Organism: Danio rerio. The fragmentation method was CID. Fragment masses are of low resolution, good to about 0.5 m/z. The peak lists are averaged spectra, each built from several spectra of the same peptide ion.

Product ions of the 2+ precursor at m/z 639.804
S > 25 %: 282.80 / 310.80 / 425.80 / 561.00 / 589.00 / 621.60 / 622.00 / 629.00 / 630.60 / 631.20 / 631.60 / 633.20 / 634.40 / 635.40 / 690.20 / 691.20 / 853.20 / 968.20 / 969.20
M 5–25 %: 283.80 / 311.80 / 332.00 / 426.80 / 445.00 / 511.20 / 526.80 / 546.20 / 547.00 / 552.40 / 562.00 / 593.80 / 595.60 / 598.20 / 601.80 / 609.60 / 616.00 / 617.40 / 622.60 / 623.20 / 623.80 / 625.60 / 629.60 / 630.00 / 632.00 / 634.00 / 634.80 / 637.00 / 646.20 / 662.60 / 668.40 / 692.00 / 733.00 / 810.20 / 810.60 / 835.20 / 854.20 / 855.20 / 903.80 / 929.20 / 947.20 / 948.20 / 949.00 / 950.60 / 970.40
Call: FYDYGSTINAK
Confidence in the match: 99%
Chemical formula: C59H83N13O19
Share of listed intensity explained: 47%
Bonds covered: 7 of 10
Stretches of unproven order: F1-Y2, N9-K11
Fragment ions:
m/z 332.00: y3
m/z 445.00: y4
m/z 546.20: y5
m/z 633.20: y6
m/z 690.20: y7
m/z 853.20: y8
m/z 968.20: y9
m/z 310.80: b2
m/z 425.80: b3
m/z 589.00: b4
m/z 646.20: b5
m/z 733.00: b6
m/z 947.20: b8
m/z 929.20: b8-H2O
m/z 282.80: a2
m/z 630.60: parent-H2O^2+
m/z 426.80: b3 isotope
m/z 691.20: y7 isotope
m/z 854.20: y8 isotope
m/z 969.20: y9 isotope